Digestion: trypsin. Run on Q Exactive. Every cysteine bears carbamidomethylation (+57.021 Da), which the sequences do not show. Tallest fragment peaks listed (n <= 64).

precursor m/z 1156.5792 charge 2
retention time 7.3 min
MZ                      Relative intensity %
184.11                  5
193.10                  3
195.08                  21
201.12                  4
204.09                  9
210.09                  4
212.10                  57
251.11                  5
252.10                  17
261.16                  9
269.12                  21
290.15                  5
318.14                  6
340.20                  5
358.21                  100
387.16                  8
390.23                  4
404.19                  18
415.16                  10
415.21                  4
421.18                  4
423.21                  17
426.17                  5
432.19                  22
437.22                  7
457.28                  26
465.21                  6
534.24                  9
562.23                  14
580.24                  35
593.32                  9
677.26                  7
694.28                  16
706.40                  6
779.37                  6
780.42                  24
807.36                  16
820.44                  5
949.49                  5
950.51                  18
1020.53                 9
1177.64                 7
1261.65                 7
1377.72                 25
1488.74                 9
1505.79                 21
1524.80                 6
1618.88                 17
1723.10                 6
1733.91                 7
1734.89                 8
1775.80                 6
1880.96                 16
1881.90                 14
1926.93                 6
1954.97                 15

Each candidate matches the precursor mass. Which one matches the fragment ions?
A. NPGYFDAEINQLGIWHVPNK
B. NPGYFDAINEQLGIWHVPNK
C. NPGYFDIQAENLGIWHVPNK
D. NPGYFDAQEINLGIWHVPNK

C, peptide NPGYFDIQAENLGIWHVPNK.

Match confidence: 0.99
Interpreted peaks: 184.11: a2 | 195.08: b2-NH3 | 212.10: b2 | 251.11: b3-H2O | 252.10: b3-NH3 | 261.16: y2 | 269.12: b3 | 318.14: internal-PGY | 340.20: y3-H2O | 358.21: y3 | 404.19: a4 | 415.16: b4-NH3 | 423.21: internal-WHV | 426.17: internal-YFD | 432.19: b4 | 457.28: y4 | 465.21: internal-PGYF | 562.23: b5-NH3 | 580.24: internal-PGYFD | 677.26: b6-NH3 | 694.28: b6 | 779.37: a7 | 780.42: y6 | 807.36: b7 | 950.51: y8 | 1177.64: y10 | 1377.72: y12 | 1488.74: y13-NH3 | 1505.79: y13 | 1618.88: y14 | 1733.91: y15 | 1880.96: y16 | 1954.97: b17